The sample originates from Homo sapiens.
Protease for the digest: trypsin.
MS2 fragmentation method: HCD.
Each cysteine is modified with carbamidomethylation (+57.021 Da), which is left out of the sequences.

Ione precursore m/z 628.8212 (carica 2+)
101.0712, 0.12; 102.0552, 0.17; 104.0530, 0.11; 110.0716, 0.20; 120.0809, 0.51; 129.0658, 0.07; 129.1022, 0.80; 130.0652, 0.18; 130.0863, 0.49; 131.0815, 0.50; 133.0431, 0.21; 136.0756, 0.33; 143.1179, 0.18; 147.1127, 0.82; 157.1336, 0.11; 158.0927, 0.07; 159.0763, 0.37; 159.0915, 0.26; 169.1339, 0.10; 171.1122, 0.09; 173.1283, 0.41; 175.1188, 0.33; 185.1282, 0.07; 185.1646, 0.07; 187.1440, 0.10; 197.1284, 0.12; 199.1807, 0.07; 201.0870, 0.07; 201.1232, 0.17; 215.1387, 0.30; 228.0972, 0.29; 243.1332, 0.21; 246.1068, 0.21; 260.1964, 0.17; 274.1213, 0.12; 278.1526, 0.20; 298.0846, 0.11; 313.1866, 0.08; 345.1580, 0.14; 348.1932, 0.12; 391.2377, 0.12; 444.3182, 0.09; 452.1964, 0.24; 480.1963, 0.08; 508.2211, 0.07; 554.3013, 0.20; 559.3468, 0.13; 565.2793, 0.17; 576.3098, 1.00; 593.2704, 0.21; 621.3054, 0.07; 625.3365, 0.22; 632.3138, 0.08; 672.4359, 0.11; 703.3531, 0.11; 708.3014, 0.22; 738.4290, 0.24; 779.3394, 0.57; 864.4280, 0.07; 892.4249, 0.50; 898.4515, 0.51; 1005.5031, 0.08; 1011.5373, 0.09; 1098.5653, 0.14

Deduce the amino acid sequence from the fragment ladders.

From precursor m/z 628.8212 and charge 2+, the neutral mass comes to 1255.628 Da.

y series read C-terminus first; origin at water plus a proton (19.018):
y1 147.1127: +128.0949 = K
y2 278.1526: +131.0399 = M
y3 391.2377: +113.0851 = L/I
y4 554.3013: +163.0636 = Y
y5 625.3365: +71.0352 = A
y6 738.4290: +113.0925 = L/I
y7 898.4515: +160.0225 = C(+57.02)
y8 1011.5373: +113.0858 = L/I
y9 1098.5653: +87.0280 = S
What remains between the final y ion and the whole peptide (MH+)? 158.07 = a gap that could be A + S, or G + T

The b series goes from the N-terminus, and its starting value is a proton (1.007):
b2 159.0763: +158.0690 = a gap that could be A + S, or G + T
b3 246.1068: +87.0305 = S
b 632.3138: +386.2070 = an unresolved gap

Result: <158.0690>SLCLAYLMK, incomplete where a mass is shown. L is written for L/I.

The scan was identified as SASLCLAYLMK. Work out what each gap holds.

- SA: calculated 158.069, observed 158.0690
Total: 1255.630 Da calculated, 1255.628 Da from the precursor.

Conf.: 99%
Assignments:
- 147.1127: y1
- 129.1022: y1-H2O
- 898.4515: y7
- 131.0815: a2
- 130.0863: y1-NH3
- 173.1283: int. SL-CO
- 159.0763: b2
- 136.0756: imm(Y)
- 228.0972: b3-H2O
- 738.4290: y6
- 625.3365: y5
- 133.0431: imm(C(cam))
- 246.1068: b3
- 554.3013: y4
- 278.1526: y2
- 201.1232: int. SL
- 1098.5653: y9
- 345.1580: int. CLA
- 274.1213: int. LC
- 391.2377: y3
- 348.1932: int. LAY
- 104.0530: imm(M)
- 157.1336: int. LA-CO
- 1011.5373: y8
- 632.3138: b6
- 508.2211: int. CLAY
- 185.1282: int. LA